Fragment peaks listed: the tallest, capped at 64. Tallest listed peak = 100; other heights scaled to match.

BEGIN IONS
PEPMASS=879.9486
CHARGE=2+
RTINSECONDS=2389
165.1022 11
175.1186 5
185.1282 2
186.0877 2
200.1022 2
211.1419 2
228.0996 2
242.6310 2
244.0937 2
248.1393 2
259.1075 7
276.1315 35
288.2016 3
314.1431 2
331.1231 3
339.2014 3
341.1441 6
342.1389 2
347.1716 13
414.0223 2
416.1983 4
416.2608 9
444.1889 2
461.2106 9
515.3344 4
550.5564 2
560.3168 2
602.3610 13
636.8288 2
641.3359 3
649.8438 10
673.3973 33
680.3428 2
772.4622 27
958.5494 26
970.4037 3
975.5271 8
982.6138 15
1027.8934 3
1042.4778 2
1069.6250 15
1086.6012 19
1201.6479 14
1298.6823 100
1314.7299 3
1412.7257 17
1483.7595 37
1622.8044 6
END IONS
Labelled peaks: 175.1186 is y1, 288.2016 is y2, 416.2608 is y3, 515.3344 is y4, 602.3610 is y5, 673.3973 is y6, 772.4622 is y7, 958.5494 is y8, 1086.6012 is y9, 1298.6823 is y11, 649.8438 is y11^2+, 1412.7257 is y12, 1483.7595 is y13, 276.1315 is b2, 347.1716 is b3, 461.2106 is b4, 641.3359 is y11-NH3^2+, 259.1075 is b2-NH3, 444.1889 is b4-NH3, 970.4037 is b8-NH3, 248.1393 is a2, 186.0877 is int. AN, 200.1022 is int. QA, 244.0937 is int. DQ, 314.1431 is int. QAN, 341.1441 is int. PDQ
ID: FQANPDQWVASVQLR
Estimated confidence: very strong
PTMs: none
Precursor mass error: -1.3 ppm
Cleavages seen: 12 of 14
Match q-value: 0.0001
Neutral mass: 1757.883 Da

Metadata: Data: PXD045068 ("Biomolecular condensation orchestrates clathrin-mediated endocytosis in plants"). Biological source: Arabidopsis thaliana. Sample conditions: strain: PSB-D; material: cell suspension culture. Peptides were generated by digestion with trypsin. The data come from Q Exactive.